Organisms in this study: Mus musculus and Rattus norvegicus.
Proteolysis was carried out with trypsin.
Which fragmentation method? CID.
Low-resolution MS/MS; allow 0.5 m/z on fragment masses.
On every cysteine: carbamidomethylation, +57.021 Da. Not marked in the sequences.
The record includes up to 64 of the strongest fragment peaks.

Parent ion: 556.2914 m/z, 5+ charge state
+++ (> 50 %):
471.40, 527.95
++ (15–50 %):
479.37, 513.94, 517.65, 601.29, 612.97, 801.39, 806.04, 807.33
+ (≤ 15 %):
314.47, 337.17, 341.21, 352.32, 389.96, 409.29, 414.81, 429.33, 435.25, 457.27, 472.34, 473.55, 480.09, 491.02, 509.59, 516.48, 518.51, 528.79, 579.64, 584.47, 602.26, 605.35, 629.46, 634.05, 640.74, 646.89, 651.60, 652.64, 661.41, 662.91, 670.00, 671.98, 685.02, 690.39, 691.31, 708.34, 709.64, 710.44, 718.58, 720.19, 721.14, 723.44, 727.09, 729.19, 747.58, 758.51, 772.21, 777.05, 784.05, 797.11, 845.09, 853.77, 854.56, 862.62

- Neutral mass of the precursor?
  Multiplying (m/z − 1.00728) by 5 gives a neutral mass of 2776.421 Da.

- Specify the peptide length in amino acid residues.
  25 residues in total.

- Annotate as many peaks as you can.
    457.27 y4
  414.81 y7++
  471.40 y8++
  527.95 y9++
  584.47 y10++
  612.97 y11++
  479.37 y13+++
  729.19 y19+++
  807.33 y21+++
  708.34 b7
  671.98 b12++
  806.04 b15++
  862.62 b16++
  662.91 b12-H2O++
  797.11 b15-H2O++

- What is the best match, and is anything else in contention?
  TGSISFDFRTTEPNGLILFSHGKPR [confident, 99%]

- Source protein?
  Neurexin-1 (Nrxn1, Q9CS84, Mus musculus), residues 508 to 532 (not unique: other genes encoding it, 2).

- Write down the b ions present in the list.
  b7, b12, b15 and b16.